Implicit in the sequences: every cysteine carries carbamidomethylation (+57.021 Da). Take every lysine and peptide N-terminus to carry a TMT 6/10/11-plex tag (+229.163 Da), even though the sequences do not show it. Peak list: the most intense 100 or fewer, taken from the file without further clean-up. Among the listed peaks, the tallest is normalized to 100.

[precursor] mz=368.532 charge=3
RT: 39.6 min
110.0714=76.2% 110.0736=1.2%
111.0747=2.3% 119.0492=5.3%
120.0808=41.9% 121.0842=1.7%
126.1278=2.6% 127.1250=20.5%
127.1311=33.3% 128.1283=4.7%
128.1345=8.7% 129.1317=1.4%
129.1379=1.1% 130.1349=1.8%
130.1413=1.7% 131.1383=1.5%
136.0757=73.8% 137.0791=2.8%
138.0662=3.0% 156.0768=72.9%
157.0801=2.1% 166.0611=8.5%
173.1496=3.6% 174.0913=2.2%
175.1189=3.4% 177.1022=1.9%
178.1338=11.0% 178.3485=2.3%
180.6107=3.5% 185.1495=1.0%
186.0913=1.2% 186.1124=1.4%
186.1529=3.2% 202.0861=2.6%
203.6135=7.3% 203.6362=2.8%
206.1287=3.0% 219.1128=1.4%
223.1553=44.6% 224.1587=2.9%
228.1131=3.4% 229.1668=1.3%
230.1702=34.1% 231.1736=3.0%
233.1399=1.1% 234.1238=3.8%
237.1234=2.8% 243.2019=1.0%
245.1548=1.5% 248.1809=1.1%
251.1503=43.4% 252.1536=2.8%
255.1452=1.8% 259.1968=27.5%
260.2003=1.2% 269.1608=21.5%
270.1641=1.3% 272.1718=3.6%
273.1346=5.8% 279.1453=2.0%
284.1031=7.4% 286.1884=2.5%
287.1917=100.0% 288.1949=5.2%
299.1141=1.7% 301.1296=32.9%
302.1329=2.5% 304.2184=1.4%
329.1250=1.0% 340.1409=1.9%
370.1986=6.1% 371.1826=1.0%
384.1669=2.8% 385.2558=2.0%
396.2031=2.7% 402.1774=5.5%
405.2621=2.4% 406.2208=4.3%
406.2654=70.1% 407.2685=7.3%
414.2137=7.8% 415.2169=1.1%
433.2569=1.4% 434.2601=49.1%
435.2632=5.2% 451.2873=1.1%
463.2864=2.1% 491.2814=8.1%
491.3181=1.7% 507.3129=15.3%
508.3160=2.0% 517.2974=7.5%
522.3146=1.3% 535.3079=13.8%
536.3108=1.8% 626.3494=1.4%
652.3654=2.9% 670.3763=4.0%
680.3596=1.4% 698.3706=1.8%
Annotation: 110.0714 -> imm(H) | 111.0747 -> imm(H)+i | 120.0808 -> imm(F) | 121.0842 -> imm(F)+i | 126.1278 -> reporter | 127.1250 -> reporter | 127.1311 -> reporter | 128.1283 -> reporter | 128.1345 -> reporter | 129.1317 -> reporter | 129.1379 -> reporter | 130.1349 -> reporter | 130.1413 -> reporter | 131.1383 -> reporter | 136.0757 -> imm(Y) | 137.0791 -> imm(Y)+i | 138.0662 -> y1-H2O | 156.0768 -> y1 | 157.0801 -> y1+i | 203.6135 -> y3(2+) | 230.1702 -> tag ion | 231.1736 -> tag ion+i | 251.1503 -> y2-H2O | 252.1536 -> y2-H2O+i | 259.1968 -> a1 | 260.2003 -> a1+i | 269.1608 -> y2 | 270.1641 -> y2+i | 273.1346 -> int(YH-CO) | 287.1917 -> b1 | 288.1949 -> b1+i | 301.1296 -> int(YH) | 302.1329 -> int(YH)+i | 384.1669 -> int(TYH-H2O) | 402.1774 -> int(TYH) | 406.2208 -> y3 | 406.2654 -> a2 | 407.2685 -> a2+i | 414.2137 -> int(YHL) | 415.2169 -> int(YHL)+i | 434.2601 -> b2 | 435.2632 -> b2+i | 507.3129 -> a3 | 508.3160 -> a3+i | 517.2974 -> b3-H2O | 535.3079 -> b3 | 536.3108 -> b3+i | 670.3763 -> a4 | 680.3596 -> b4-H2O | 698.3706 -> b4
Assignment: GFTYHLH - good
Cleavages seen: 6 of 6
Protein match: Scinderin (SCIN, Q9Y6U3)
Organism: Homo sapiens
Residues the ladder does not order: none

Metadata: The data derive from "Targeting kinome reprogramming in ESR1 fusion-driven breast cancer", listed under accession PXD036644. The study covers Homo sapiens and Mus musculus. Conditions of this sample: material: patient-derived xenograft tumor; clinical group: ER-positive breast cancer; fraction: 05. enzyme=trypsin. Run on LTQ Orbitrap, fragmented with HCD.